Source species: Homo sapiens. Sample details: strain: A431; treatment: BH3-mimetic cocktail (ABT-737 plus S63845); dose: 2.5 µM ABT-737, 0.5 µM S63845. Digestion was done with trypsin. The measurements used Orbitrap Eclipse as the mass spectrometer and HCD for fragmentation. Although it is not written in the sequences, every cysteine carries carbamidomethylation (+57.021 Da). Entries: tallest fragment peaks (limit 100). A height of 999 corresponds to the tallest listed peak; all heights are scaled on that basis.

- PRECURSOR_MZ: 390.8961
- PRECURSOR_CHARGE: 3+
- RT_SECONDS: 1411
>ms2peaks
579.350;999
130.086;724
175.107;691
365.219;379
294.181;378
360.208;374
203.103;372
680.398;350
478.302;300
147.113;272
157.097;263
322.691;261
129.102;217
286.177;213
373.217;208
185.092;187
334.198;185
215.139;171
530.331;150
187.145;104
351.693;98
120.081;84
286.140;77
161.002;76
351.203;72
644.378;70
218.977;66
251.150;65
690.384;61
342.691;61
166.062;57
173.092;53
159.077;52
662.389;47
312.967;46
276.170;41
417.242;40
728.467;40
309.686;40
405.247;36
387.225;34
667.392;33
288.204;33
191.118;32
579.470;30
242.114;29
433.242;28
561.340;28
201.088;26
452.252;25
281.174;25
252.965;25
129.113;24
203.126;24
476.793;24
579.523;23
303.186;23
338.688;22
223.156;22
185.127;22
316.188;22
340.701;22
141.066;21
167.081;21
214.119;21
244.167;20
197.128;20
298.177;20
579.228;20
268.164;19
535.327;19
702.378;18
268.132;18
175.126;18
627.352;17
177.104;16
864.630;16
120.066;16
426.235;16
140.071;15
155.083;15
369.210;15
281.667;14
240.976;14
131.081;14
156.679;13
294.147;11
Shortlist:
#1 ASLPPLTKDTK: moderate
Measured neutral mass: 1169.666 Da
Ions assigned: 579.350 (b(6)), 130.086 (y(1)-NH3), 680.398 (b(7)), 147.113 (y(1)), 129.102 (y(1)-H2O), 351.203 (b(4)-H2O), 173.092 (y(3)-H2O++), 159.077 (b(2)), 662.389 (b(7)-H2O), 561.340 (b(6)-H2O), 141.066 (b(2)-H2O), 244.167 (a(3)), 298.177 (SLP internal), 369.210 (b(4)), 131.081 (a(2))